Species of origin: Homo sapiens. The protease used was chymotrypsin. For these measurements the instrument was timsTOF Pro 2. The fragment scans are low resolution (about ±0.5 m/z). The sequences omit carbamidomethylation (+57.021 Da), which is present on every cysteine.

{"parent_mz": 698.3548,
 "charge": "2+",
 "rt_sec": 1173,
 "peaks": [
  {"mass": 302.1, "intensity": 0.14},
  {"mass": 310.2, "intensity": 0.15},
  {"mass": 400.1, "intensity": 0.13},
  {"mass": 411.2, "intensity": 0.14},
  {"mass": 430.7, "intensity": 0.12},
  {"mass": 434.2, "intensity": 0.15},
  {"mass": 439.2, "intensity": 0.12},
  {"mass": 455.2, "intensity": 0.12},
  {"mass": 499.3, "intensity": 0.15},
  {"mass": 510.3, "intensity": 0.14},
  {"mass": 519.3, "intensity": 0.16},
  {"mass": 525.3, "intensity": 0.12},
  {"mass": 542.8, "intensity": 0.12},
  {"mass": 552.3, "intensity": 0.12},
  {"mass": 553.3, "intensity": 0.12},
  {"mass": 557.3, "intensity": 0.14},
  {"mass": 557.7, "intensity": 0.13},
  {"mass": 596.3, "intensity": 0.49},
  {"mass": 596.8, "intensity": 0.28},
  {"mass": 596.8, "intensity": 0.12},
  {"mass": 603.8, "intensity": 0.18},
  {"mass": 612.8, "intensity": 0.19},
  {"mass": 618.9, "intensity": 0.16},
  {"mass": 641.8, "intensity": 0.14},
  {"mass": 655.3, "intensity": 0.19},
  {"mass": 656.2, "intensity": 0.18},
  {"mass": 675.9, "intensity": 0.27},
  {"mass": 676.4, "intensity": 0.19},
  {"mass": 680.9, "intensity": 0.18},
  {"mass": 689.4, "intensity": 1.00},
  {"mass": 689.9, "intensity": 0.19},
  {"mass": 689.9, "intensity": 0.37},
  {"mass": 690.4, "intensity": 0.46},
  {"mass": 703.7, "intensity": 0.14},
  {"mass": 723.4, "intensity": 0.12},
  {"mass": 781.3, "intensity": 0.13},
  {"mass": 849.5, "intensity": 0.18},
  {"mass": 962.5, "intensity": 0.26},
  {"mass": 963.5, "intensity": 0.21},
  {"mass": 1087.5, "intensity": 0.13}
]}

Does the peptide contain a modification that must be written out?
No, there is none to report.

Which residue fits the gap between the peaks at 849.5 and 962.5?
The distance between the peaks is 113.0, which fits the residue mass of leucine or isoleucine (L/I), 113.1.

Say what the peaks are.
y3	434.2
b3	310.2
b4	411.2
b9	849.5
b10	962.5
b12²⁺	596.3
y2-H2O	302.1
b7-NH3	676.4
p-H2O²⁺	689.4

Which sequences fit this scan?
ATHTGPKGVINDW
Conf.: 0.99

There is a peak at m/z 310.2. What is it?
At m/z 310.2 the ion is b3, which denotes the first 3 residues (ATH), charge 1+.

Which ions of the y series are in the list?
y3.

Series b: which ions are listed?
b3, b4, b9, b10 and b12.

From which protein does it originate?
Phosducin (PDC, P20941), residues 17 to 29.